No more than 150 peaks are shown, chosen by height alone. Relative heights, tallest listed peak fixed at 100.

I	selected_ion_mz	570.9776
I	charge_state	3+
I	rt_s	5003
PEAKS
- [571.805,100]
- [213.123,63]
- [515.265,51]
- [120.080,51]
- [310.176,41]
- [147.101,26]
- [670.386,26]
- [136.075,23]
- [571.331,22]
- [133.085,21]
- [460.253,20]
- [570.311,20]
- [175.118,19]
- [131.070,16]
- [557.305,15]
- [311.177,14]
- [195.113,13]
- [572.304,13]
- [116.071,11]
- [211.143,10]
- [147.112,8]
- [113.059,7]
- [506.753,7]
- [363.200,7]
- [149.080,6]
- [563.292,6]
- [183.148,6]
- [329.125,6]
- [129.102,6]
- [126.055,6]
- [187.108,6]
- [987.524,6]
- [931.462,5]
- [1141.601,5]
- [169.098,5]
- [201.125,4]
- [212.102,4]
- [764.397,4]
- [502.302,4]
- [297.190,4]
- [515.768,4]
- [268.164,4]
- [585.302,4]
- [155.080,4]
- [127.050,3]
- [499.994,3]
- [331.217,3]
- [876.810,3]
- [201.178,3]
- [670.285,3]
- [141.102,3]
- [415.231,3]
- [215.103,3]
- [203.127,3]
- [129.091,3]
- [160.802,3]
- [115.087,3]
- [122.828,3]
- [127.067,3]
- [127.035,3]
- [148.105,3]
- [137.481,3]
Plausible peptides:
1. IPPPPPAPYGPGIFPPP (99%)
Error: -4.2 ppm
Observed mass: 1709.911 Da
Specificity: one end was not made by the enzyme
Fragment matches:
y1 116.071
immonium F 120.080
immonium Y 136.075
internal PA-CO 141.102
internal GP 155.080
internal PA 169.098
a2 183.148
y2-H2O 195.113
b2 211.143
internal GPG 212.102
y2 213.123
internal PGI 268.164
y3 310.176
y3+i 311.177
internal PPPA 363.200
internal PGIF 415.231
internal PPPPA 460.253
b5 502.302
internal PPPPPA 557.305
internal PYGPGI 585.302
b7 670.386
b10 987.524
b12 1141.601

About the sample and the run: The study covers Mycobacterium tuberculosis and Homo sapiens. Experimental condition: extract: FASP tryptic digest. The enzyme used for digestion was trypsin. Mass spectrometer Q Exactive, fragmentation HCD.